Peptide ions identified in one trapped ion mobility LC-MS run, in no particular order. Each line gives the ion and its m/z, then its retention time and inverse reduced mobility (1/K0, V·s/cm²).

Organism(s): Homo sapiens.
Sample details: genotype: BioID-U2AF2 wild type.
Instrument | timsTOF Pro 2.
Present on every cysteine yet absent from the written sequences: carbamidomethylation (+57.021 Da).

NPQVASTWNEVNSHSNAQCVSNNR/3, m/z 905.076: 48.9 min, 1/K0 1.035
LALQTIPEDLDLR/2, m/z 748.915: 82.7 min, 1/K0 1.032
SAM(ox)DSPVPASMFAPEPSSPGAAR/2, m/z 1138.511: 68.8 min, 1/K0 1.229
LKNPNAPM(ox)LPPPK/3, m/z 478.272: 39.6 min, 1/K0 0.849
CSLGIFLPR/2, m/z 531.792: 74.1 min, 1/K0 0.886
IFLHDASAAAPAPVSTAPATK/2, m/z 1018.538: 57.3 min, 1/K0 1.273
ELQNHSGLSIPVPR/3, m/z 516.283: 57.9 min, 1/K0 0.870
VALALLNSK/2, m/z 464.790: 60.1 min, 1/K0 0.846
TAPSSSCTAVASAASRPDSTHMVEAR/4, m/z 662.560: 43.1 min, 1/K0 0.969
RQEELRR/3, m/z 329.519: 36.1 min, 1/K0 0.684
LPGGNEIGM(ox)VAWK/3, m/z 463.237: 59.7 min, 1/K0 0.781
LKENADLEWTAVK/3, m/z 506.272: 55.4 min, 1/K0 0.815
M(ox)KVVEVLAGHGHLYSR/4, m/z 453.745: 42.7 min, 1/K0 0.804
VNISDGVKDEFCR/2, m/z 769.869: 54.8 min, 1/K0 1.070
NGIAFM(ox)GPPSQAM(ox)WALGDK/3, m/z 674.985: 75.0 min, 1/K0 0.871
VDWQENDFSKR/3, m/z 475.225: 44.6 min, 1/K0 0.777
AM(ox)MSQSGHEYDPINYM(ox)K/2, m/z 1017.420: 44.1 min, 1/K0 1.234